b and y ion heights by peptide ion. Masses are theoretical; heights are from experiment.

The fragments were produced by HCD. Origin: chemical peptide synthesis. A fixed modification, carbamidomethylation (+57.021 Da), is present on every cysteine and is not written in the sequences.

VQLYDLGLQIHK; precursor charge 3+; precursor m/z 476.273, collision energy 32
695.42[100] = y6
923.53[70] = y8
228.13[66] = b2
284.17[51] = y2
808.50[42] = y7
543.80[31] = y9++
1086.59[29] = y9
525.31[27] = y4
404.76[24] = y7++
638.40[22] = y5
397.26[20] = y3
147.11[19] = y1
600.34[19] = y10++
462.27[17] = y8++
341.22[12] = b3
348.21[12] = y6++
619.31[11] = b5
319.70[6] = y5++
664.37[3] = y11++
789.41[3] = b7
504.28[2] = b4

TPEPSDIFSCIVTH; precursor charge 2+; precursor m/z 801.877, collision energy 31
1275.60[100] = y11
638.31[88] = y11++
199.11[84] = b2
257.12[83] = y2
328.15[76] = b3
156.08[75] = y1
863.41[60] = y7
716.34[35] = y6
356.19[32] = y3
629.31[23] = y5
751.35[22] = y13++
1178.55[21] = y10
976.49[20] = y8
627.26[16] = b6
1404.65[16] = y12
740.35[13] = b7
469.28[10] = y4
1134.48[10] = b10
1091.52[9] = y9
887.41[7] = b8
1247.56[7] = b11
1346.63[7] = b12
425.20[5] = b4
512.24[4] = b5
702.83[4] = y12++

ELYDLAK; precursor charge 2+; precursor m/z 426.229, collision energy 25
609.32[100] = y5
446.26[69] = y4
305.17[34] = y5++
218.15[28] = y2
331.23[28] = y3
147.11[14] = y1
243.13[4] = b2
722.41[4] = y6
361.71[3] = y6++

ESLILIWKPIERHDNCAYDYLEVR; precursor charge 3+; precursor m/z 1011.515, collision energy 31
1025.48[100] = y16++
1182.56[96] = y18++
1239.11[51] = y19++
330.17[50] = b3
679.38[48] = y5
443.25[46] = b4
1295.65[44] = y20++
1089.52[40] = y17++
274.19[35] = y2
556.33[28] = b5
1302.58[18] = y10
175.12[17] = y1
217.08[12] = b2
855.89[10] = y13++
1352.19[9] = y21++
669.42[6] = b6
1554.66[5] = y12
1177.58[4] = b19++
1417.61[4] = y11
865.98[3] = b14++
957.47[3] = y7
1028.50[3] = y8
1188.54[3] = y9
403.23[2] = y3
516.31[2] = y4
794.40[2] = y6
920.41[2] = y14++
976.95[2] = y15++
1408.73[2] = y22++
777.84[1] = y12++
855.50[1] = b7
1259.12[1] = b20++
1380.18[1] = b22++

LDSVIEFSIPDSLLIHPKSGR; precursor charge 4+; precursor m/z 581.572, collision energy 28
660.38[100] = y12++
440.59[51] = y12+++
554.34[12] = y10++
611.85[11] = y11++
544.32[10] = y5
681.38[10] = y6
794.46[6] = y7
229.12[4] = b2
657.35[4] = b6
415.22[3] = b4
454.28[3] = y8++
528.30[3] = b5
716.92[3] = y13++
833.97[3] = y15++
891.45[3] = b8
478.28[2] = y13+++
510.82[2] = y9++
804.41[2] = b7
898.49[2] = y16++
907.55[2] = y8
272.66[1] = y5++
316.15[1] = b3

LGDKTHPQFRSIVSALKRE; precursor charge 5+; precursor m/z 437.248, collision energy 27
510.96[100] = y13+++
432.26[22] = y3
556.65[19] = y14+++
590.33[19] = y15+++
545.34[11] = y4
765.94[11] = y13++
273.17[7] = y4++
326.67[7] = b6++
352.21[7] = y6++
522.95[7] = b14+++
633.03[7] = y16+++
652.34[7] = b6
703.41[7] = y6
171.11[4] = b2
304.16[4] = y2
435.93[4] = y11+++
478.61[4] = y12+++
546.63[4] = b15+++